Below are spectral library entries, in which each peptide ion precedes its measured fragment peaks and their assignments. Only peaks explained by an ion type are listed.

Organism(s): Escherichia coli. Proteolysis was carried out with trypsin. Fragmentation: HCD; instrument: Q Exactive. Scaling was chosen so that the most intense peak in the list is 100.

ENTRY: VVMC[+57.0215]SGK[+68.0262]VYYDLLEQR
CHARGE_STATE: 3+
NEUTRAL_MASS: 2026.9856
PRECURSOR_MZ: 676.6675
#mass/charge	rel_int [%]	ion
101.071	8	immonium Q
102.055	6	immonium E
104.053	11	immonium M
136.076	100	immonium Y
171.149	21	a2
175.119	19	y1
199.144	16	b2
254.150	8	GK[+68.0262] internal
303.177	22	y2
341.182	8	SGK[+68.0262] internal
353.219	14	GK[+68.0262]V internal
432.219	17	y3
442.161	7	YYD internal
501.212	6	C[+57.0215]SGK[+68.0262] internal
545.305	24	y4
658.394	26	y5
773.416	33	y6
830.387	12	b7
929.462	7	b8
936.479	28	y7
1099.542	20	y8
1198.615	6	y9
$$$$
Reliability: 99%

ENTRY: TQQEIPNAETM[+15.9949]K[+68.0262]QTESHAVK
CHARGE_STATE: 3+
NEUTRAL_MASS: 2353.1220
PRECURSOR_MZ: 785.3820
#mass/charge	rel_int [%]	ion
101.071	22	immonium Q
129.102	12	y1-H2O
130.086	10	y1-NH3
147.113	24	y1
212.103	43	b2-H2O
213.087	9	b2-NH3
230.114	100	b2
240.098	18	QE-H2O internal
258.109	52	QE internal
283.141	26	PNA internal
317.217	20	y3
353.181	9	QEI-H2O internal
358.172	19	b3
371.192	28	QEI internal
412.184	25	PNAE internal
454.277	12	y4
470.188	11	b4-NH3
487.215	38	b4
541.311	17	y5
600.295	11	b5
670.353	14	y6
771.399	26	y7
845.926	35	y15-CH4SO++
868.910	9	y15-H2O++
869.413	18	y15-NH3++
877.924	94	y15++
882.430	13	b8
899.460	21	y8
1095.578	19	y9
$$$$
Reliability: 98%

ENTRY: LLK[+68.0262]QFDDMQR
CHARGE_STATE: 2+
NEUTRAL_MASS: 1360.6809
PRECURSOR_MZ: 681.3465
#mass/charge	rel_int [%]	ion
120.081	40	immonium F
175.119	42	y1
199.181	73	a2
227.175	21	b2
423.297	36	b3
434.218	47	y3
549.246	43	y4
664.266	35	y5
811.340	100	y6
921.383	28	y7-H2O
922.373	38	y7-NH3
939.400	91	y7
1135.522	58	y8
$$$$
Reliability: 99%